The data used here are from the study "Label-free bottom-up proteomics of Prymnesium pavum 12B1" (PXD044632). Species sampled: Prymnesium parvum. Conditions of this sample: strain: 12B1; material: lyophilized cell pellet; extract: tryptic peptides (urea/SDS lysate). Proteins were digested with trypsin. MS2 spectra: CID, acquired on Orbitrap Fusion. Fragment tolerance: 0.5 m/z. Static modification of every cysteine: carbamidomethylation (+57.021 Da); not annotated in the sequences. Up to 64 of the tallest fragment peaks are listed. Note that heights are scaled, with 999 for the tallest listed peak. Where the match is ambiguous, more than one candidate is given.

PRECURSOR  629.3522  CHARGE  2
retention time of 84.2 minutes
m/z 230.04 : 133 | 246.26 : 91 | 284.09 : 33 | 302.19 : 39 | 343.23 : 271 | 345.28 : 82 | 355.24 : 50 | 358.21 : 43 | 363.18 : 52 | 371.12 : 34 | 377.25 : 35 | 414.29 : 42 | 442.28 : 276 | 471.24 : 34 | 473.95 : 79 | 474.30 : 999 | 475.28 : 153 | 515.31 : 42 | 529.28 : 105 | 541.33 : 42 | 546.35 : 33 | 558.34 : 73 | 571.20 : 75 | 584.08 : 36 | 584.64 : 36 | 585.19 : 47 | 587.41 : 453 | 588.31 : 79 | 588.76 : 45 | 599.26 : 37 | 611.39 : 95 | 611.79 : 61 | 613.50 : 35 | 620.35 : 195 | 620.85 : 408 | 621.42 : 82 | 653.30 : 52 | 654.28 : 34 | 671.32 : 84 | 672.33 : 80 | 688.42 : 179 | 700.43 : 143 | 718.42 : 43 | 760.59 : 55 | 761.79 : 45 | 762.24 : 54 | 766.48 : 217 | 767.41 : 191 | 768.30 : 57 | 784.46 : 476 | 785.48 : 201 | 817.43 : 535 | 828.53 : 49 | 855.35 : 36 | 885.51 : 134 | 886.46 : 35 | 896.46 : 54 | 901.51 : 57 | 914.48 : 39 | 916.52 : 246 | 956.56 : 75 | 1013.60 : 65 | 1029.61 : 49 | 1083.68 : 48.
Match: SLTAGQLLPMAR
Confidence: 99%
Theoretical neutral mass: 1256.6911 Da; Explained intensity: 54%; Cleavages seen: 10 of 11; Residues whose order the peaks leave open: S1-L2
Assigned peaks: [(246.26, "y2"), (284.09, "b3-H2O"), (302.19, "b3"), (345.28, "a4"), (355.24, "b4-H2O"), (377.25, "y3"), (474.30, "y4"), (475.28, "y4 isotope"), (529.28, "y10 2+"), (541.33, "b6-NH3"), (558.34, "b6"), (587.41, "y5"), (588.31, "y5 isotope"), (620.85, "prec-H2O 2+"), (653.30, "b7-H2O"), (671.32, "b7"), (700.43, "y6"), (766.48, "b8-H2O"), (784.46, "b8"), (785.48, "b8 isotope"), (828.53, "y7"), (885.51, "y8"), (886.46, "y8 isotope"), (956.56, "y9"), (1083.68, "b11")]